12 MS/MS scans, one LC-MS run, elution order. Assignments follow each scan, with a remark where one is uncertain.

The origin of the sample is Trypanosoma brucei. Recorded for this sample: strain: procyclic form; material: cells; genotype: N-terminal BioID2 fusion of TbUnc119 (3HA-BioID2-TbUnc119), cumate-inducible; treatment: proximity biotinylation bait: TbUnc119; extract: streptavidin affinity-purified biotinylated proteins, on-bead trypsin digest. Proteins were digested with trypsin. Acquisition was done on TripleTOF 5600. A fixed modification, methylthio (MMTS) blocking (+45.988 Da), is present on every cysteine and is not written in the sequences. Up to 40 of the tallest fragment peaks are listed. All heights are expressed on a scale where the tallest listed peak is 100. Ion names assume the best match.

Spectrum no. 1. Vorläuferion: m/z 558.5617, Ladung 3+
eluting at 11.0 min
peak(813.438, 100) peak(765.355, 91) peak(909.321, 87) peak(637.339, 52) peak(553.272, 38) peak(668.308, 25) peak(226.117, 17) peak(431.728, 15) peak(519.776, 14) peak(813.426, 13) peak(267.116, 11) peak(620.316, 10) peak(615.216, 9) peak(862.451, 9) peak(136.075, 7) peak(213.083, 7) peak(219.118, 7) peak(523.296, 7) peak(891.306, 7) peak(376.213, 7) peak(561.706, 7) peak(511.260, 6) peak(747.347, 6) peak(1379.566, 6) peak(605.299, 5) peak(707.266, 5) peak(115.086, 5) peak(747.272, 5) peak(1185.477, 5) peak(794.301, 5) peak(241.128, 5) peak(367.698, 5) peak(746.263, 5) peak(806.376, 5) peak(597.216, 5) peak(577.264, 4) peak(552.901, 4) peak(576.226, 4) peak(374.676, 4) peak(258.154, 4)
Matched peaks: 765.36 is y6+, 909.32 is b8+, 553.27 is y4+, 668.31 is y5+, 267.12 is a2+, 136.08 is Imm-Y, 891.31 is b8-H2O+, 747.35 is y6-H2O+, 1379.57 is y12+, 707.27 is b6+, 1185.48 is y10+, 794.30 is b7+, 576.23 is b5+
Top candidate: YMGHSMSDPDSQYR - 99%

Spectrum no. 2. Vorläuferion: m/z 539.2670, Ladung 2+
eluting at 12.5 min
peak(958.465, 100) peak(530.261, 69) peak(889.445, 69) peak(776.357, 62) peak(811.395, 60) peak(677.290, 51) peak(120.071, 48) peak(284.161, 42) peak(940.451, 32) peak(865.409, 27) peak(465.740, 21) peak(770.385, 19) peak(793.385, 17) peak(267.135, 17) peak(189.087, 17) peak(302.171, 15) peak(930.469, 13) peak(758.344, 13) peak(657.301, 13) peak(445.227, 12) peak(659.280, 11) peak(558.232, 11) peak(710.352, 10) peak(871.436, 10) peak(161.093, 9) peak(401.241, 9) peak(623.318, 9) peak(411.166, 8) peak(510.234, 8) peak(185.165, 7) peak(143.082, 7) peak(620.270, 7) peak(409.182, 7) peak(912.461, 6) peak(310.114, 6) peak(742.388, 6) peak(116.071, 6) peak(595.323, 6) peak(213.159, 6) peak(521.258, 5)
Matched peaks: -
Top candidate: not identified

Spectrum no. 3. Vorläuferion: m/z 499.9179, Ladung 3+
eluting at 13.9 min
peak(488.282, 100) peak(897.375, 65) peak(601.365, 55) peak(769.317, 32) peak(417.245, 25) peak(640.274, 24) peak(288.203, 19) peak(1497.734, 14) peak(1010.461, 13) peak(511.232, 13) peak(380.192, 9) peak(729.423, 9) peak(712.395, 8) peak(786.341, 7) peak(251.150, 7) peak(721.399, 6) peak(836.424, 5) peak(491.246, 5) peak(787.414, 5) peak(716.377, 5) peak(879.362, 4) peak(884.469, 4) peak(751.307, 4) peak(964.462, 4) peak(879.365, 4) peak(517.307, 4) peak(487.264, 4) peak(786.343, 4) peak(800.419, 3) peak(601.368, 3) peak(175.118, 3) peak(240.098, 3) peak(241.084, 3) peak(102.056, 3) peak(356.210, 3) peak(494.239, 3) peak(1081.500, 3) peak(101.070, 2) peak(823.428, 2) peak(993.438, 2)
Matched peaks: 488.28 is y4+, 897.38 is b7+, 601.37 is y5+, 769.32 is b6+, 417.25 is y3+, 640.27 is b5+, 288.20 is y2+, 1497.73 is p+, 1010.46 is b8+, 511.23 is b4+, 380.19 is b3+, 729.42 is y6+, 712.40 is y6-NH3+, 251.15 is b2+, 751.31 is b6-H2O+, 879.37 is b7-H2O+, 175.12 is y1+, 102.06 is Imm-E, 356.21 is y6-H2O++, 494.24 is p-NH3+++, 1081.50 is b9+, 101.07 is Imm-Q, 993.44 is b8-NH3+
Top candidate: LHEMEEQLAELR - 98%

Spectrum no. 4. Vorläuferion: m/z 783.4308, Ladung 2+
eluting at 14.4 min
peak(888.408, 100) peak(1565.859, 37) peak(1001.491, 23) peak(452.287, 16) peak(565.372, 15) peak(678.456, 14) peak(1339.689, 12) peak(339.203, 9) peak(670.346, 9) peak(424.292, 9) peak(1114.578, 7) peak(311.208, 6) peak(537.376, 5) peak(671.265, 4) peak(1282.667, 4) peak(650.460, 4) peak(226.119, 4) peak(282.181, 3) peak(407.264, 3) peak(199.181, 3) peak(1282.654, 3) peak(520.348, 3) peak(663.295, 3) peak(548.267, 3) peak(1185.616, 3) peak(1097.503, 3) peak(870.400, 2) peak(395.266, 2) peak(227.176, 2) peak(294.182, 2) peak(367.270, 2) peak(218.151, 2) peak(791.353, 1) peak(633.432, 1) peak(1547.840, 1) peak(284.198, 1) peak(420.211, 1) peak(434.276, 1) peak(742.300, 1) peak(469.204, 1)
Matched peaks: 888.41 is y8+, 1565.86 is p+, 1001.49 is y9+, 452.29 is b5+, 565.37 is b6+, 678.46 is b7+, 1339.69 is y13+, 339.20 is int(IPQ), 670.35 is y13++, 424.29 is a5+, 1114.58 is y10+, 537.38 is a6+, 671.27 is int(PQDQSD), 1282.67 is y12+, 650.46 is a7+, 226.12 is int(PQ), 282.18 is int(PAL), 199.18 is a2+, 663.30 is y6+, 548.27 is y5+, 1185.62 is y11+, 870.40 is y8-H2O+, 395.27 is int(PALI), 227.18 is b2+, 218.15 is y2+, 791.35 is y7+, 284.20 is b3+, 420.21 is y4+, 434.28 is b5-H2O+, 469.20 is int(PQDQ)
Top candidate: LIGPALIPQDQSDAK - 99%

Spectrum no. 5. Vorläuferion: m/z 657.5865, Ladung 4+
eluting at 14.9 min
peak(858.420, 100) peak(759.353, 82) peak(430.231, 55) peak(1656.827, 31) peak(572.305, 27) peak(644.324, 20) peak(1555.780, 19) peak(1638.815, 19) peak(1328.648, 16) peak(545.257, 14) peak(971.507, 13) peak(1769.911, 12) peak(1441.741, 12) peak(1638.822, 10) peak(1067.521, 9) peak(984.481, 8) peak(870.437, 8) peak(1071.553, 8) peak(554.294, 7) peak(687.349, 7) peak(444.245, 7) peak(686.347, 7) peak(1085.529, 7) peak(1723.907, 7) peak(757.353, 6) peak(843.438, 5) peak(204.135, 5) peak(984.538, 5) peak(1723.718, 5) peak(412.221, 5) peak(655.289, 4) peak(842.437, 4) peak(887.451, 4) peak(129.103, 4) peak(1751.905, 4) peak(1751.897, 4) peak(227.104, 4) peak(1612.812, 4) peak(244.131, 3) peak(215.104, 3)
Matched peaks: 858.42 is y8+, 759.35 is y7+, 430.23 is y4+, 1656.83 is b15+, 572.31 is b5+, 644.32 is y6+, 1555.78 is b14+, 1638.82 is b15-H2O+, 1328.65 is b12+, 545.26 is y5+, 971.51 is y9+, 1769.91 is b16+, 1441.74 is b13+, 554.29 is b5-H2O+, 444.25 is b4+, 204.14 is y2+, 412.22 is y4-H2O+, 129.10 is y1-H2O+, 1751.90 is b16-H2O+, 227.10 is int(PE), 244.13 is int(DK), 215.10 is int(VD)
Top candidate: VTDKQPPKDFGDLNTLVDVDPEGK - 99%

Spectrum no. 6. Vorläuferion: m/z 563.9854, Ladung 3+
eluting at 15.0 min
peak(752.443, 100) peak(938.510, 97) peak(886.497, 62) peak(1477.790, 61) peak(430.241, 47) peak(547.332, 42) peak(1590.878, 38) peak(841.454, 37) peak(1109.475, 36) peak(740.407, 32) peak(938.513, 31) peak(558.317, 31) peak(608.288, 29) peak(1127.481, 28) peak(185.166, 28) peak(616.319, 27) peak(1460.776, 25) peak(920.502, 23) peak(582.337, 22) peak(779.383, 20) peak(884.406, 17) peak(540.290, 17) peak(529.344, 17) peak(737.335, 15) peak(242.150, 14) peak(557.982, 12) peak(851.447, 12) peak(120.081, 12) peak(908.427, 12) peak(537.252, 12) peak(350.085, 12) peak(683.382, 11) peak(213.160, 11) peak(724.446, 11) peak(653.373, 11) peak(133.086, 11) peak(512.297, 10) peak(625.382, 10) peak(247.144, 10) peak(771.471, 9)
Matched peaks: 752.44 is b7+, 938.51 is y8+, 1477.79 is y13+, 1590.88 is y14+, 841.45 is y7+, 740.41 is y6+, 558.32 is p-NH3+++, 185.17 is a2+, 1460.78 is y13-NH3+, 920.50 is y8-H2O+, 582.34 is y4+, 557.98 is p-H2O+++, 120.08 is Imm-F, 683.38 is y5+, 213.16 is b2+, 724.45 is a7+
Top candidate: VLGRPTQPTGTFFLR - 99%
Likely interfering peptide: ACEYWPTGR (2+), giving 350.09 is b3+, 430.24 is y4+, 616.32 is y5+, 779.38 is y6+, 908.43 is y7+

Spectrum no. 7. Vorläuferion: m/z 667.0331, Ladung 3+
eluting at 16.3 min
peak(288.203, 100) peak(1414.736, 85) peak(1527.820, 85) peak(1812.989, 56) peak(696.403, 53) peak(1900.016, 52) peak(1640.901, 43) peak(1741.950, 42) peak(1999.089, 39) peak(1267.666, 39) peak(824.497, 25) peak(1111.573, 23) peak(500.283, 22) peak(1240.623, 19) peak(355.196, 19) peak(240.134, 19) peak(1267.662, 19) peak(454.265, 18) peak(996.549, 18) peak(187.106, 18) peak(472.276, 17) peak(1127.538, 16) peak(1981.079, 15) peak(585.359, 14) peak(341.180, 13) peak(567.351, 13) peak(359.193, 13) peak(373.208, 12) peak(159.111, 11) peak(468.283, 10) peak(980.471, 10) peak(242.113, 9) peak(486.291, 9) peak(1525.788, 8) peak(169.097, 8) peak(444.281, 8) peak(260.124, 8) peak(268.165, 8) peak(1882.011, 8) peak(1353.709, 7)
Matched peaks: -
Top candidate: no peptide assigned

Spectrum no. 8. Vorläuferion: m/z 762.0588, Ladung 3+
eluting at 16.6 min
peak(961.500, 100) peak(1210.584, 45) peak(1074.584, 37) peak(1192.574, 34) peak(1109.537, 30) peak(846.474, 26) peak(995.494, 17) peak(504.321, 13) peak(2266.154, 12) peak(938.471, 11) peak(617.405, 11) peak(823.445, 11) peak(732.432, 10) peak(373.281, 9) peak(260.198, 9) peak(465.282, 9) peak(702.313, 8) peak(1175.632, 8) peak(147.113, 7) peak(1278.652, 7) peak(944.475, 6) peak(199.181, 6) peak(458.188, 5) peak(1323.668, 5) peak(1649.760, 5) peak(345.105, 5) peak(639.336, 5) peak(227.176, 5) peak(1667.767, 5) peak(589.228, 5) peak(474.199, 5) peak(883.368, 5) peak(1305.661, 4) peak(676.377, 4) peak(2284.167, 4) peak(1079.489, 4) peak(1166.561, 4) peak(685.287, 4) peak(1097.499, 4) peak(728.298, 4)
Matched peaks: -
Top candidate: not identified

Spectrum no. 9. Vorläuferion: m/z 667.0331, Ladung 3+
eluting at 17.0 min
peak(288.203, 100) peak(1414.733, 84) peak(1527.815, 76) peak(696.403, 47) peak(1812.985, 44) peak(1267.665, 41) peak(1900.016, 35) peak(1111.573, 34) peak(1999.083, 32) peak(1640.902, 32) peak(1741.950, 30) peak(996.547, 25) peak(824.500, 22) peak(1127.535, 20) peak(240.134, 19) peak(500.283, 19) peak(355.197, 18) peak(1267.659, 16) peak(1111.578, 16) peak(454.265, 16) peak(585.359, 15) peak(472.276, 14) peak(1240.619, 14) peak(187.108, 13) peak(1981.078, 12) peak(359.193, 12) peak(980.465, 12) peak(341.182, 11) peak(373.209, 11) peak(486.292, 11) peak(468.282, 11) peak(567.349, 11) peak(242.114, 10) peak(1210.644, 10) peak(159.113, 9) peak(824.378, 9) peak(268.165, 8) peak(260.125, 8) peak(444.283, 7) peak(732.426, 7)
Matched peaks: -
Top candidate: no confident match

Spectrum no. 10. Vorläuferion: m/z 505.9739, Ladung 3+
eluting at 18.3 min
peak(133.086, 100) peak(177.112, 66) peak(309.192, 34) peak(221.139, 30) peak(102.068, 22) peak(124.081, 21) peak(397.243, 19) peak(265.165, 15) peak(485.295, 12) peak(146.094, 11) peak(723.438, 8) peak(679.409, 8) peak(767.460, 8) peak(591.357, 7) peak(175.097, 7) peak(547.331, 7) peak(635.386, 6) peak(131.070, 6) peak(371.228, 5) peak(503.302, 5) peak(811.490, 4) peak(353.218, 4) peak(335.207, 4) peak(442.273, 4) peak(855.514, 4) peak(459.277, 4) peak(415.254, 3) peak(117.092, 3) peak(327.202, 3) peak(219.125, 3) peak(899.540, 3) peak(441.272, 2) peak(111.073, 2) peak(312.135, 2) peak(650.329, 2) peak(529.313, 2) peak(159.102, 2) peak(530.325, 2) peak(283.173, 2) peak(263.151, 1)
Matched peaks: -
Top candidate: not identified

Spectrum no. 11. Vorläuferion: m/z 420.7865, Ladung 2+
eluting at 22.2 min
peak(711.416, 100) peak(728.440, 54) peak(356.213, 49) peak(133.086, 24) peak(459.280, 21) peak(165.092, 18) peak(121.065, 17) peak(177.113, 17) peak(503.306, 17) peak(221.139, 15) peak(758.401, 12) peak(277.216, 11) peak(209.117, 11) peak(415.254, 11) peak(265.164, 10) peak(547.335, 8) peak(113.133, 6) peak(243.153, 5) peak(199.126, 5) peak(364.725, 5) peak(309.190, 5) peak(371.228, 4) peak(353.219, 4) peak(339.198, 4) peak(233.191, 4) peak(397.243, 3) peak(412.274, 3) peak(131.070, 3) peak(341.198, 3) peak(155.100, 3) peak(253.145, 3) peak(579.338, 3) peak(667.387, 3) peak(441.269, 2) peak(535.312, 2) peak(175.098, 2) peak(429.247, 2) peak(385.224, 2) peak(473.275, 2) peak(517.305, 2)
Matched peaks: -
Top candidate: no reliable match

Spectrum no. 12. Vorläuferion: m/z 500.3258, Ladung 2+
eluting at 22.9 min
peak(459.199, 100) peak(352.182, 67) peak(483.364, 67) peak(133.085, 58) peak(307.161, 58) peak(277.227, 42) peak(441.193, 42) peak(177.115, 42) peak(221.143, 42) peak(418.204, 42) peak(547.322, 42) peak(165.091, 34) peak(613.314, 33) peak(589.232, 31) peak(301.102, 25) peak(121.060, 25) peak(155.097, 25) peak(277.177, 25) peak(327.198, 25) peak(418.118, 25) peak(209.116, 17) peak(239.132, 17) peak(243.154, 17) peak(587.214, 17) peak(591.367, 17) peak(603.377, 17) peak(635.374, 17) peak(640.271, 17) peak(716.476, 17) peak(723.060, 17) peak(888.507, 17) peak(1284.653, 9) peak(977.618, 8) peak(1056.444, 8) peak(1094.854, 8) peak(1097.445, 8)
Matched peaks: -
Top candidate: none found